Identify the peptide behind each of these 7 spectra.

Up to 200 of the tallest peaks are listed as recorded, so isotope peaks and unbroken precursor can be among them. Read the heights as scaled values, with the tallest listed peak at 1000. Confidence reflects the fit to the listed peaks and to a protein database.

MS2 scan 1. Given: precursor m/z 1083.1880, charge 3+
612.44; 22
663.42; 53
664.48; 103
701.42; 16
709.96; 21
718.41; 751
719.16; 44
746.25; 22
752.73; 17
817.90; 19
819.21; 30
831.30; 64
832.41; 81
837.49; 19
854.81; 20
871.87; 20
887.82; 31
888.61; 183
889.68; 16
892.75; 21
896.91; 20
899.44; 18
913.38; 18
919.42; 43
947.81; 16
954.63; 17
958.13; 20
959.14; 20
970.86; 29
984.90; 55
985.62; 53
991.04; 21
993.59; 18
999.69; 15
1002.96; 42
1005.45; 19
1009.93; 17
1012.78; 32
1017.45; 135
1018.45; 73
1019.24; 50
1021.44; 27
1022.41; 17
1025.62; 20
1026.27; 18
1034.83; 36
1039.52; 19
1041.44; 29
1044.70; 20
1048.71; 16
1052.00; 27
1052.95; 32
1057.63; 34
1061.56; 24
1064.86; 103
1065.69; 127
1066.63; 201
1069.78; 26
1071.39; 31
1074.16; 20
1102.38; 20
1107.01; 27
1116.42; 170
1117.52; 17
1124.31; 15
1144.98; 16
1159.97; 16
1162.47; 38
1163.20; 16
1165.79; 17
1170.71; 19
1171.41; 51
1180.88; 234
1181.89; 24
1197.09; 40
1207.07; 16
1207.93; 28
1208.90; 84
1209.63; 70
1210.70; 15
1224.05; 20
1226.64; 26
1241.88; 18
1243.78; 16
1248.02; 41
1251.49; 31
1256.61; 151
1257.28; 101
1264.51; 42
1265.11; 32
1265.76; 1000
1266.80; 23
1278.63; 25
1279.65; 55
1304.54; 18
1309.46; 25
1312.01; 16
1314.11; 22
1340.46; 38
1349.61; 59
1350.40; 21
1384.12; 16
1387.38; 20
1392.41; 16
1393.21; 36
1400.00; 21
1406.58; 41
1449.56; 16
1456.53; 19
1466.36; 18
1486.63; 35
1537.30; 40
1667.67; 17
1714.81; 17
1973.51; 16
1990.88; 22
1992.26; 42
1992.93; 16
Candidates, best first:
- GMGYGARPEPPLPADASSTLYVEGLPANC[Carbamidomethyl]TR, 90%
Fragment ions:
  1265.76 b25++
  718.41 y6+
  1180.88 b23++
  1066.63 b21++
  888.61 y8+
  1256.61 b25-H2O++
  1017.45 y9+
  1208.90 b24++
  1018.45 y9+ M+1
  831.30 y7+
  1279.65 y11+
  919.42 b9+
  1537.30 b30++
  1226.64 b12+
  1314.11 b26++
  889.68 y8+ M+1

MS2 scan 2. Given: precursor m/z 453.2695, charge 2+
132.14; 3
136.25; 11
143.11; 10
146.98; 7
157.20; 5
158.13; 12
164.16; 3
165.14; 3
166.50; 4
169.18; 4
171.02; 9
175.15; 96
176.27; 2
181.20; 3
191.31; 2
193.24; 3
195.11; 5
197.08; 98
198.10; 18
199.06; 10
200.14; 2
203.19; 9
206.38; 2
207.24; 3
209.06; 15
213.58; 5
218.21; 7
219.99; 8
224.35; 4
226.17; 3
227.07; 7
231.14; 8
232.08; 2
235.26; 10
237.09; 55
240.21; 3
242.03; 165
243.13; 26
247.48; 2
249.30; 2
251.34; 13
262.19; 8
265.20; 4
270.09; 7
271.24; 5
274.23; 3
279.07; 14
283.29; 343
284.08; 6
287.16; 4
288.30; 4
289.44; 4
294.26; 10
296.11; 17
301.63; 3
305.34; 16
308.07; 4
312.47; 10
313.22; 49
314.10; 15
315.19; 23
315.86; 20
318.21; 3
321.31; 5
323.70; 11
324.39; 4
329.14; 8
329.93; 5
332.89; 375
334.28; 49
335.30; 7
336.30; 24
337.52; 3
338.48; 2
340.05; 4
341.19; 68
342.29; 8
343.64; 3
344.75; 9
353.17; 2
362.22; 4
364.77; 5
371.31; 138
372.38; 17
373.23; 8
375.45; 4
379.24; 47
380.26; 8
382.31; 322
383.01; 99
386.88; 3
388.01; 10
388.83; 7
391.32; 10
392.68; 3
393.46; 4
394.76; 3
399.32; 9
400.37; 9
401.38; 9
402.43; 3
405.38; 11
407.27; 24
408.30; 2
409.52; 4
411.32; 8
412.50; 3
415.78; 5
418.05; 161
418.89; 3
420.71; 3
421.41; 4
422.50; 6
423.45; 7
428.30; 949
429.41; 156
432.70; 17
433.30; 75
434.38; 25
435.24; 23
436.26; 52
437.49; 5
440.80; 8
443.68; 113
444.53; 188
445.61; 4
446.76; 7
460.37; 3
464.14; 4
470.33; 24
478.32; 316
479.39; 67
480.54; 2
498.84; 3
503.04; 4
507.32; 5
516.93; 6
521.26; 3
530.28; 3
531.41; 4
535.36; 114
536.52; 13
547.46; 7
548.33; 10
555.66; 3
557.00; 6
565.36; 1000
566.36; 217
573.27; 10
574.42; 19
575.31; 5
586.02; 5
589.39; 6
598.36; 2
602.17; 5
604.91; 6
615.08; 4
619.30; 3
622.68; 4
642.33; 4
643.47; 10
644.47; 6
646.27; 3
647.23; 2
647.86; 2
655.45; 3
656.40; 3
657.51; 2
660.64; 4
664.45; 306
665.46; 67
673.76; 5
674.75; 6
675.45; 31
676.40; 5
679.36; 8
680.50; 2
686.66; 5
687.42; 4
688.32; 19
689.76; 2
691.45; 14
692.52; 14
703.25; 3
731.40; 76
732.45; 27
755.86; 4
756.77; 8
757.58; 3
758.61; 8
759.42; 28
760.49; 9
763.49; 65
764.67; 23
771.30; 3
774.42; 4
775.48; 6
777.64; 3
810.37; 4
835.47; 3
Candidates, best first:
- AAVVHGPVR, 99%
Fragment ions:
  565.36 y5+
  428.30 y4+
  332.89 y6++
  283.29 y5++
  382.31 y7++
  478.32 b5+
  664.45 y6+
  566.36 y5+ M+1
  444.53 prec-H2O++
  242.03 b3+
  418.05 y8++
  429.41 y4+ M+1
  371.31 y3+
  535.36 b6+
  175.15 y1+
  731.40 b8+
  341.19 b4+
  665.46 y6+ M+1
  479.39 b5+ M+1
  763.49 y7+
  313.22 a4+
  732.45 b8+ M+1
  764.67 y7+ M+1
  372.38 y3+ M+1
  536.52 b6+ M+1

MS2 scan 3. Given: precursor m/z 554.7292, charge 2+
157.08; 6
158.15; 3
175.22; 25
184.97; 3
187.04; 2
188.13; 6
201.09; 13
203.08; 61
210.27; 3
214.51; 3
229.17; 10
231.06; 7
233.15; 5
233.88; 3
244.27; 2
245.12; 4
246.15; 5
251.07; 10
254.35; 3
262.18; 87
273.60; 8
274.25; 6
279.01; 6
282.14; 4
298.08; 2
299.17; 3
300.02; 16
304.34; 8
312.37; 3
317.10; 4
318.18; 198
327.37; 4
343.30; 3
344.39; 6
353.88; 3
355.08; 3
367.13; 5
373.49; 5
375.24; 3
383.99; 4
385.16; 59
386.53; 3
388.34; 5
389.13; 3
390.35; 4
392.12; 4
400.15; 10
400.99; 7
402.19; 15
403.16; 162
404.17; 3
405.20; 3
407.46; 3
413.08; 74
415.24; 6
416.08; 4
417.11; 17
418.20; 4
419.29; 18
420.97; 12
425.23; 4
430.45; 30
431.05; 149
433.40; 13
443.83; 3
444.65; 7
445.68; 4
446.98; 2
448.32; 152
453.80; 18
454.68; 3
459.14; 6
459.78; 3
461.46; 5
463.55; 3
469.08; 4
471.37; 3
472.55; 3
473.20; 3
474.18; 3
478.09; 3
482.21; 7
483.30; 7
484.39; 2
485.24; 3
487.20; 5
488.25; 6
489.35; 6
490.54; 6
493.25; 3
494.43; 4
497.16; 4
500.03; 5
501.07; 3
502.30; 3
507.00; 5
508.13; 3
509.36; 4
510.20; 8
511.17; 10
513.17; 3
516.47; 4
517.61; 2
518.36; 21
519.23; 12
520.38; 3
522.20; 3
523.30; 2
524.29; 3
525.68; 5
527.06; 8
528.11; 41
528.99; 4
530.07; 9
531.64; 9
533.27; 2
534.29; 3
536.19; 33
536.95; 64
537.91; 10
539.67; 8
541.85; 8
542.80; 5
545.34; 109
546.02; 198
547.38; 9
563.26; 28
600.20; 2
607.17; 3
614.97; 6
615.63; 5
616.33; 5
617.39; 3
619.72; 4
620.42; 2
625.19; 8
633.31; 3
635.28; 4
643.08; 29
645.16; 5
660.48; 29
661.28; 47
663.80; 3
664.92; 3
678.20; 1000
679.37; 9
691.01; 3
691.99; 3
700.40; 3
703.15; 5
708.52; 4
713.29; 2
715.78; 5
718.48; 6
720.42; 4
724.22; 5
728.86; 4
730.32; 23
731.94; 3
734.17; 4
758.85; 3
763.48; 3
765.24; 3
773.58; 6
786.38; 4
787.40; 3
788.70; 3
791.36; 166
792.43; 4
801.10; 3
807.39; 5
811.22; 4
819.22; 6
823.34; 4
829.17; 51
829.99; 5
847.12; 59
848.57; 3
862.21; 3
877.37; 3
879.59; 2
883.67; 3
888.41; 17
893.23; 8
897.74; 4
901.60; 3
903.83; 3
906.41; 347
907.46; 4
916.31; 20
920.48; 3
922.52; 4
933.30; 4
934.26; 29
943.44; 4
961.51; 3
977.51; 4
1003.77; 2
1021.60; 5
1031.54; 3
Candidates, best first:
- SDDIDDWSR, 99%
Fragment ions:
  678.20 y5+
  906.41 y7+
  318.18 b3+
  791.36 y6+
  403.16 a4+
  448.32 y3+
  431.05 b4+
  545.34 y4-H2O+
  262.18 y2+
  413.08 b4-H2O+
  203.08 b2+
  847.12 b7+
  829.17 b7-H2O+
  528.11 b5-H2O+
  934.26 b8+
  643.08 b6-H2O+
  563.26 y4+
  518.36 a5+
  916.31 b8-H2O+
  679.37 y5+ M+1
  829.99 b7-H2O+ M+1
  528.99 b5-H2O+ M+1
  907.46 y7+ M+1
  792.43 y6+ M+1

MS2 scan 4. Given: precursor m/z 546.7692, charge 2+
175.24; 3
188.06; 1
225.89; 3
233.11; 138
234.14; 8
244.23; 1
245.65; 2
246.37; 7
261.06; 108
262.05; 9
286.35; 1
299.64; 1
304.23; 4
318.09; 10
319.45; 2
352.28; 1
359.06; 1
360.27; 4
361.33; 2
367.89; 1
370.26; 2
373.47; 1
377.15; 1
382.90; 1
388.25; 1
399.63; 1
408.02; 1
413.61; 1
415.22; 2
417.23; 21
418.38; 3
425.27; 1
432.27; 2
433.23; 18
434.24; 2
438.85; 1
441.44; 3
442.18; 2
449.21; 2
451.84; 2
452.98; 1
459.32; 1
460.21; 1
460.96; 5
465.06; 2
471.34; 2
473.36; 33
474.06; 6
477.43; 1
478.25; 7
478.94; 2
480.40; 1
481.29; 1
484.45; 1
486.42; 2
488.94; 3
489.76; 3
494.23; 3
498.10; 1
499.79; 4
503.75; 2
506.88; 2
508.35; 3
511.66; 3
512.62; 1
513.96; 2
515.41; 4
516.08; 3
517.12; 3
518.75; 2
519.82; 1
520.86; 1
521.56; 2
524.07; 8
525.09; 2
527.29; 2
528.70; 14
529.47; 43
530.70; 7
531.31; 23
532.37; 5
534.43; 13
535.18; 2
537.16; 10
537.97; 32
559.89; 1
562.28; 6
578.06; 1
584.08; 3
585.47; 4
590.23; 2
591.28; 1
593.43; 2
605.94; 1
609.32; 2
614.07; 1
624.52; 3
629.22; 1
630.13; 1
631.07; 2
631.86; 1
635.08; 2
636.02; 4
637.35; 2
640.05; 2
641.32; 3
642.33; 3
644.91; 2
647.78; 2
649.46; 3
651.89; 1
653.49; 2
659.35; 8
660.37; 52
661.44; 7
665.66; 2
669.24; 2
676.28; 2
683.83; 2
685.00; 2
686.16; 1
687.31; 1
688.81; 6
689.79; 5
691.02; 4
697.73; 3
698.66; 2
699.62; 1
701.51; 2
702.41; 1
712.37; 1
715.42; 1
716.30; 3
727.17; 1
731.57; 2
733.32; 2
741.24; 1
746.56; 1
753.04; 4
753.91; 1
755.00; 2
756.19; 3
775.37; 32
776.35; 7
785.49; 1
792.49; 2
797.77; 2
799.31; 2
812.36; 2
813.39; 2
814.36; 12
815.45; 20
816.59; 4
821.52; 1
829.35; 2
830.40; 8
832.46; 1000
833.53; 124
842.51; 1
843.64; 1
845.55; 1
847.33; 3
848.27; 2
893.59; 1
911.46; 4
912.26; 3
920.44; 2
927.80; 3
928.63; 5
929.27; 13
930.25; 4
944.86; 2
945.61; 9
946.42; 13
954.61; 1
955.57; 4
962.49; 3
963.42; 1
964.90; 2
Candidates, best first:
- FIGDENGNVK, 99%
Fragment ions:
  832.46 y8+
  233.11 a2+
  833.53 y8+ M+1
  261.06 b2+
  660.37 y6+
  473.36 y9++
  537.97 prec-H2O++
  775.37 y7+
  531.31 y5+
  417.23 y4+
  815.45 y8-NH3+
  776.35 y7+ M+1
  661.44 y6+ M+1
  532.37 y5+ M+1
  816.59 y8-NH3+ M+1
  418.38 y4+ M+1

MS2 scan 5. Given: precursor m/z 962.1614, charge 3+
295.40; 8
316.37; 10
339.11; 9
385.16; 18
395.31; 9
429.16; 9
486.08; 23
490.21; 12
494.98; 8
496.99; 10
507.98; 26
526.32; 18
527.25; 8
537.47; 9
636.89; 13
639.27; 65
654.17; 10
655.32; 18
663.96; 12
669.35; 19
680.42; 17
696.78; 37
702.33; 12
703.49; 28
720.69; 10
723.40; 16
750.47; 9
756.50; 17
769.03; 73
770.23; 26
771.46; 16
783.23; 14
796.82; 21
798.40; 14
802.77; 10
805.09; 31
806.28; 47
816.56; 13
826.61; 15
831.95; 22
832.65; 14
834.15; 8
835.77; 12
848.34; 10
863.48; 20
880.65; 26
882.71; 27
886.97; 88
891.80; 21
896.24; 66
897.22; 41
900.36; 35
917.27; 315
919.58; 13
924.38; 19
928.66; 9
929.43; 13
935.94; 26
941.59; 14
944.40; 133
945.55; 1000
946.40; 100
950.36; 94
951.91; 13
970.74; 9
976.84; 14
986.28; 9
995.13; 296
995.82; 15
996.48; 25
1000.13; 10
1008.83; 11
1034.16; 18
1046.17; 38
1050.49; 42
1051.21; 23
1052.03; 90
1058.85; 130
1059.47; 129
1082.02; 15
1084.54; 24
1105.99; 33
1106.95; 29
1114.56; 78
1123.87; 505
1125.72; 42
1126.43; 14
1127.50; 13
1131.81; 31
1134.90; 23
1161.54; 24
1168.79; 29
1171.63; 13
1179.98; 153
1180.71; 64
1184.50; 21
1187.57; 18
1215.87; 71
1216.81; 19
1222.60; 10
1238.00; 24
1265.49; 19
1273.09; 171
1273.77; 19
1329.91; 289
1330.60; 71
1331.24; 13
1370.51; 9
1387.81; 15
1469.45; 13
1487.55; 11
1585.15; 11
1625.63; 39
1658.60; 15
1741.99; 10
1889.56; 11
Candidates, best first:
- IILDAIEQVGGIYLVTADHGNAEDMVK, 90%
Fragment ions:
  945.55 y18++
  1123.87 y21++
  917.27 y17++
  995.13 y19++
  1329.91 y25++
  1273.09 y24++
  1179.98 y22++
  1058.85 y20++
  886.97 y25+++
  1114.56 y21-H2O++
  896.24 b8+
  639.27 b6+
  806.28 y7+
  897.22 b8+ M+1
  831.95 y15++

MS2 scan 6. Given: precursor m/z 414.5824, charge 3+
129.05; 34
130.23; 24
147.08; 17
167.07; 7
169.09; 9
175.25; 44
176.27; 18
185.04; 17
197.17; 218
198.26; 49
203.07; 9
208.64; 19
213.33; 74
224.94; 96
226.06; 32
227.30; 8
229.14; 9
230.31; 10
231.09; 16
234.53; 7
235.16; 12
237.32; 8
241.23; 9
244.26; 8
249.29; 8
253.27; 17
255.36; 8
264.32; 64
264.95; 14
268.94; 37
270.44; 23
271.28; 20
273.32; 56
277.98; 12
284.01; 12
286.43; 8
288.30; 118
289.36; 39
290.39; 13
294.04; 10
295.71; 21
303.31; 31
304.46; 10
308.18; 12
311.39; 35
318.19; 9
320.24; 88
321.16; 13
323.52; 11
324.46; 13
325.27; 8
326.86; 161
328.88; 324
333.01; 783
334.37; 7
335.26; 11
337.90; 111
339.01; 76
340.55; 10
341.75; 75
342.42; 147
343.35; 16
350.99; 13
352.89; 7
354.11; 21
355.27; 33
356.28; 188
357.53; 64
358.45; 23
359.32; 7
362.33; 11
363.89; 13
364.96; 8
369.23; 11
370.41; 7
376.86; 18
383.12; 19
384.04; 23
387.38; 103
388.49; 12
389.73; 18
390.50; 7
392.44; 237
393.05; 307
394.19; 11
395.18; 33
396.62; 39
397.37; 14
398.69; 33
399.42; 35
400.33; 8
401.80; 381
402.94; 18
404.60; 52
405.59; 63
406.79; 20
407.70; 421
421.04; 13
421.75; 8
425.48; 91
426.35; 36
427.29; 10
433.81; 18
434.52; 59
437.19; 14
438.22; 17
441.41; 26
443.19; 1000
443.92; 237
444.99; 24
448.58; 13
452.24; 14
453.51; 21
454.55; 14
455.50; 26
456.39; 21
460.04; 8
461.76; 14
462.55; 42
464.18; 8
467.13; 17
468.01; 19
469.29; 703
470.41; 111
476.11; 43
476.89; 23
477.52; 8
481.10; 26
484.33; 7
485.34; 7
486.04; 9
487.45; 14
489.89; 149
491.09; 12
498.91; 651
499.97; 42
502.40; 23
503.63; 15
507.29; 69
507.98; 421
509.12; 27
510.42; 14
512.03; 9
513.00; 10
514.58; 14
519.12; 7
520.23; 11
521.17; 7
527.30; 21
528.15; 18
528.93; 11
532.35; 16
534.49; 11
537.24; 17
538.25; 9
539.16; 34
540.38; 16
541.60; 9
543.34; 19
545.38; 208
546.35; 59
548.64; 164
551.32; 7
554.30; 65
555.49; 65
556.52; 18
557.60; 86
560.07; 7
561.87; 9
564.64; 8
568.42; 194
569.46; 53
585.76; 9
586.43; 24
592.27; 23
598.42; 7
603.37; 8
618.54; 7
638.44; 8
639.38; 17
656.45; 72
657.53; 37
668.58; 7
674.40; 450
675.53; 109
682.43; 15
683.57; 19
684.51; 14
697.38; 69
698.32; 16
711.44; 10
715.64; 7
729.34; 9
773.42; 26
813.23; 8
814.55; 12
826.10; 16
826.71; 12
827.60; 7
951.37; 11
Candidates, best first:
- RAQLVEEIRK, 99%
Fragment ions:
  469.29 b4+
  498.91 y8-H2O++
  674.40 y5+
  507.98 y8++
  328.88 y5-H2O++
  443.92 y7++
  545.38 y4+
  568.42 b5+
  356.28 b3+
  548.64 b9++
  337.90 y5++
  675.53 y5+ M+1
  387.38 y6++
  697.38 b6+
  546.35 y4+ M+1
  569.46 b5+ M+1
  303.31 y2+
  773.42 y6+
  698.32 b6+ M+1

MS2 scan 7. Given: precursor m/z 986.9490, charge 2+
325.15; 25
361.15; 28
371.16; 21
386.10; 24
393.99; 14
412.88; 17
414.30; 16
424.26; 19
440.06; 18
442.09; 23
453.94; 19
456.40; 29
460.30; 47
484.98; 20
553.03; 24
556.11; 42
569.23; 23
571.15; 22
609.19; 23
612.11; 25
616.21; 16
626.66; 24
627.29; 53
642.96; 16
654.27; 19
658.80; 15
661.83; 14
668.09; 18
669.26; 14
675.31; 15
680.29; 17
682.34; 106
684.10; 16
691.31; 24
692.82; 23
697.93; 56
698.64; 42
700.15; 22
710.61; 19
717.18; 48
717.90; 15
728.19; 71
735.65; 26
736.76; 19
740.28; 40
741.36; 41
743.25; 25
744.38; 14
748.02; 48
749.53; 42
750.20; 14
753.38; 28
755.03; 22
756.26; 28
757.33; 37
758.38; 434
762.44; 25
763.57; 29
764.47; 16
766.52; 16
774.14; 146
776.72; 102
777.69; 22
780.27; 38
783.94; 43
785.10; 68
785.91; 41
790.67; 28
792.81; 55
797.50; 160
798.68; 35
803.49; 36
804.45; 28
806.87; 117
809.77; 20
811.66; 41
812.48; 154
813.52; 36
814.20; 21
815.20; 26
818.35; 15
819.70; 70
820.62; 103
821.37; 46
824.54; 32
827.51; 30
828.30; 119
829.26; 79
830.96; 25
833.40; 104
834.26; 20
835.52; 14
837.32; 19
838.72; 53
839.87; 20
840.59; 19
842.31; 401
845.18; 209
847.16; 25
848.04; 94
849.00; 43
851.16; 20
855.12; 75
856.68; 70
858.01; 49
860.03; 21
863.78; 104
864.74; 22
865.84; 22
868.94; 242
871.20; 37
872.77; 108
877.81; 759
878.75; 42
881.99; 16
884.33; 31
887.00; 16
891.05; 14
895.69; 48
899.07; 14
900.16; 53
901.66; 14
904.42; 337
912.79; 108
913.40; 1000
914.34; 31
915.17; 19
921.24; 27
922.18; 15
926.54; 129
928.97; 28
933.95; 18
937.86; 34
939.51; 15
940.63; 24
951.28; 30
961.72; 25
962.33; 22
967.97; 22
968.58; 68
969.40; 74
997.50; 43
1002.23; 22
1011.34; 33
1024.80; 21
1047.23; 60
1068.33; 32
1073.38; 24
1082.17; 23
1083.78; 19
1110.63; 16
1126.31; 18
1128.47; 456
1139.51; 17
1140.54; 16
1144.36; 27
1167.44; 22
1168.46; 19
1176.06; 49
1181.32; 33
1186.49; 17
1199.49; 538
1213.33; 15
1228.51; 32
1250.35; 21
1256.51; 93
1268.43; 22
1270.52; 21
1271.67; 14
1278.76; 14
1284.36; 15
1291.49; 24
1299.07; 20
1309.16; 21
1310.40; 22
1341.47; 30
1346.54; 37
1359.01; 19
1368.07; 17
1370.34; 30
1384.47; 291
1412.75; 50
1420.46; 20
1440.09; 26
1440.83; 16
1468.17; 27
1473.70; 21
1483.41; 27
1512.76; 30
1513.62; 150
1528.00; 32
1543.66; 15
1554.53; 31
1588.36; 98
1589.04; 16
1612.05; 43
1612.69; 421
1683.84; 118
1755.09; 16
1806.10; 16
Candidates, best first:
- LDRPAEDEAMAGQEVAAAE, 99%
Fragment ions:
  913.40 b18++
  877.81 b17++
  1199.49 b11+
  1128.47 b10+
  1612.69 b15+
  842.31 b16++
  904.42 b18-H2O++
  1384.47 b13+
  868.94 b17-H2O++
  845.18 y9+
  797.50 b7+
  1513.62 b14+
  774.14 y8+
  926.54 b8+
  828.30 y9-NH3+
  1683.84 b16+
  806.87 b15++
  872.77 y17++
  682.34 b6+
  863.78 y17-H2O++
  833.40 b16-H2O++
  1588.36 y16+
  1256.51 b12+
  829.26 y9-NH3+ M+1
  717.18 y7+
  460.30 y5+
  997.50 b9+
  780.27 b7-NH3+
  798.68 b7+ M+1
  361.15 y4+
  1291.49 y13+

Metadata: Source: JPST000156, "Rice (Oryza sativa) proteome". Species sampled: Oryza sativa. Peptides were generated by digestion with trypsin. The instrument was LTQ Orbitrap. The fragment scans are low resolution (about ±0.5 m/z).